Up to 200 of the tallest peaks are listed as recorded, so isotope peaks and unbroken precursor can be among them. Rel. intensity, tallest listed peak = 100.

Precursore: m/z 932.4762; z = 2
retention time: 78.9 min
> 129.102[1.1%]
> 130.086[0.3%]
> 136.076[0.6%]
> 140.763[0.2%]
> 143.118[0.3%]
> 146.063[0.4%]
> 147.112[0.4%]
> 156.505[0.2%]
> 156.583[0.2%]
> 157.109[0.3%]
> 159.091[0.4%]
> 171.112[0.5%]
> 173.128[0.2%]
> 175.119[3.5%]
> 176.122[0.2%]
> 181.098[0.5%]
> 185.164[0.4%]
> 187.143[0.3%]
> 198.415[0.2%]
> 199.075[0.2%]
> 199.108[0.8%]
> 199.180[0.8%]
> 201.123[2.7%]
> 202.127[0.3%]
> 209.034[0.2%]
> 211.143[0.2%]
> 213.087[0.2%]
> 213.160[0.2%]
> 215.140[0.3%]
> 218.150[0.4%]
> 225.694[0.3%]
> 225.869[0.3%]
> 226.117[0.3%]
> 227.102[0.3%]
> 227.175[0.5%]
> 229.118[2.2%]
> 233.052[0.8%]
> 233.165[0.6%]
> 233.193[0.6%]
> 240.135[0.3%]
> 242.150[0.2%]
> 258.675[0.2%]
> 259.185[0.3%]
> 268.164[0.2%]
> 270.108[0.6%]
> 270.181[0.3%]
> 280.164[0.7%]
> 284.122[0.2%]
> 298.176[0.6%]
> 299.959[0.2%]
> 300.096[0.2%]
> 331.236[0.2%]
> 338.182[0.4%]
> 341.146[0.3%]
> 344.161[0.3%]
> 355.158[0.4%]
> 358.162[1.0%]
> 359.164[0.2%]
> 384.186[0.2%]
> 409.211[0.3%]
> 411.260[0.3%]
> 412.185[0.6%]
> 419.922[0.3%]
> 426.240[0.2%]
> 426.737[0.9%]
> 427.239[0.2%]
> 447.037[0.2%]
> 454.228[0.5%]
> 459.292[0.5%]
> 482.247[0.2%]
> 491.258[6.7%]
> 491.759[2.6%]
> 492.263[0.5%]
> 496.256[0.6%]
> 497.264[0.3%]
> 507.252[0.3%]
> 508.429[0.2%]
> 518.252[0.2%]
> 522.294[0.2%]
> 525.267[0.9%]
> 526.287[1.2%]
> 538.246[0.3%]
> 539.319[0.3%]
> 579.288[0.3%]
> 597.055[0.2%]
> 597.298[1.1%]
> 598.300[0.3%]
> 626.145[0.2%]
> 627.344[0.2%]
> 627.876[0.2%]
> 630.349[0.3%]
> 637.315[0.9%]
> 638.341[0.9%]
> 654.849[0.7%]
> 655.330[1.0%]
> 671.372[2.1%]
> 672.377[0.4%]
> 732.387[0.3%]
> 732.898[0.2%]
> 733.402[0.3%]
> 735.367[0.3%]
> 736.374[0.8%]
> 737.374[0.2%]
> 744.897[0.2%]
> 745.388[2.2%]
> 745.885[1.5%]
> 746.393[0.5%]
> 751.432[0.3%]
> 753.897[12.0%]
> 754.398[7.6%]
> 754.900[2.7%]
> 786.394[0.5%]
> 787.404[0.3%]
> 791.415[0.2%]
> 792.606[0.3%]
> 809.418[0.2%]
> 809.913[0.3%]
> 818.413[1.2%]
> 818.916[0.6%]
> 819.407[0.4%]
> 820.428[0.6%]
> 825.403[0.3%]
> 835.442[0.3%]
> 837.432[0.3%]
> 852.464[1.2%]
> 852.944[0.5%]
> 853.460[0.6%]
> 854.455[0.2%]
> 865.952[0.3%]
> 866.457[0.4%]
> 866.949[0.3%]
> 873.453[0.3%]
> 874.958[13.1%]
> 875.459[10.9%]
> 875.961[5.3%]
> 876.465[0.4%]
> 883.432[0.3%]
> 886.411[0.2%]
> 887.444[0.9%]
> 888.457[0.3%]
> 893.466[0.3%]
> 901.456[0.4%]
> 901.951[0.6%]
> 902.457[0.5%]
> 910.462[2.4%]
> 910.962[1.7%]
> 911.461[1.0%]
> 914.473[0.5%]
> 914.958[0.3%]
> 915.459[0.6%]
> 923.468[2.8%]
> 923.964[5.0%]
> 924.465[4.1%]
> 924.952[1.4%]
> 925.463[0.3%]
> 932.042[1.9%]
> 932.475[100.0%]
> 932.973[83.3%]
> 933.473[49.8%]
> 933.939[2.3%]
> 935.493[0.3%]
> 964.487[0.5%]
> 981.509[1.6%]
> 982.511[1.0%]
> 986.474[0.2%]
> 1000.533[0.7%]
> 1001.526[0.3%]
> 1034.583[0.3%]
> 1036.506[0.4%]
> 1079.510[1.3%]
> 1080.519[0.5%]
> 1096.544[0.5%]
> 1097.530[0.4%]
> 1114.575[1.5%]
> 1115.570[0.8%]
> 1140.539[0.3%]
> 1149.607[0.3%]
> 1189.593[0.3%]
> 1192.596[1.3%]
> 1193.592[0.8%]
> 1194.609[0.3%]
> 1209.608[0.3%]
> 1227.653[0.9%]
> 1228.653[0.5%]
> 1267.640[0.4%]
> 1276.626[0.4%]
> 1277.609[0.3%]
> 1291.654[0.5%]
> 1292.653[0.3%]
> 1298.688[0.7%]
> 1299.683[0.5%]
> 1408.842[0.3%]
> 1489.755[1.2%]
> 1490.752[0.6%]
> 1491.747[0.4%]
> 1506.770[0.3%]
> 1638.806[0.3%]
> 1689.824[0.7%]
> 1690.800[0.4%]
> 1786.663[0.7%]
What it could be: {"DLEPTVIDEVRTGTYR": "99%"}
Modified residues: none | Formula: C80H130N22O29 | Intensity explained: 86% | Bond coverage: 12 of 15 | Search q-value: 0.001
Fragment ions: 175.119 [y1], 338.182 [y2], 496.256 [y4], 597.298 [y5], 852.464 [y7], 981.509 [y8], 491.258 [y8++], 1096.544 [y9], 1209.608 [y10], 654.849 [y11++], 1506.770 [y13], 753.897 [y13++], 818.413 [y14++], 874.958 [y15++], 229.118 [b2], 358.162 [b3], 655.330 [b6], 883.432 [b8], 1267.640 [b11], 1689.824 [b15], 157.109 [y1-H2O], 579.288 [y5-H2O], 736.374 [y6-NH3], 835.442 [y7-NH3], 964.487 [y8-NH3], 482.247 [y8-H2O++], 1079.510 [y9-NH3], 1192.596 [y10-NH3], 1291.654 [y11-NH3], 1489.755 [y13-NH3], 744.897 [y13-H2O++], 745.388 [y13-NH3++], 809.418 [y14-H2O++], 809.913 [y14-NH3++], 865.952 [y15-H2O++], 866.457 [y15-NH3++], 538.246 [b5-H2O], 637.315 [b6-H2O], 201.123 [a2], 923.468 [prec-H2O++], 923.964 [prec-NH3++], 932.475 [prec++], 171.112 [PT-CO internal], 181.098 [PT-H2O internal], 185.164 [VI-CO internal], 199.108 [PT internal], 213.160 [VI internal], 227.102 [EP internal], 280.164 [PTV-H2O internal], 298.176 [PTV internal], 411.260 [PTVI internal], 526.287 [PTVID internal], 136.076 [imm Y], 176.122 [y1 iso1], 202.127 [a2 iso1], 359.164 [b3 iso1], 491.759 [y8++ iso1], 492.263 [y8++ iso2], 497.264 [y4 iso1], 598.300 [y5 iso1], 737.374 [y6-NH3 iso1], 745.885 [y13-NH3++ iso1], 746.393 [y13-NH3++ iso2], 754.398 [y13++ iso1], 754.900 [y13++ iso2], 818.916 [y14++ iso1], 853.460 [y7 iso1], 854.455 [y7 iso2], 875.459 [y15++ iso1], 875.961 [y15++ iso2], 876.465 [y15++ iso3], 924.465 [prec-NH3++ iso1], 932.973 [prec++ iso1], 933.473 [prec++ iso2], 982.511 [y8 iso1], 1080.519 [y9-NH3 iso1], 1193.592 [y10-NH3 iso1], 1292.653 [y11-NH3 iso1], 1490.752 [y13-NH3 iso1], 1491.747 [y13-NH3 iso2]

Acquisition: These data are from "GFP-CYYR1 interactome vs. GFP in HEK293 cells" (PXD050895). The material is from Homo sapiens. Sample conditions: strain: HEK293; material: cell lysate; extract: GFP-Trap affinity pull-down. Cleavage enzyme: trypsin. For these measurements the instrument was Q Exactive HF-X and fragmentation was done by HCD.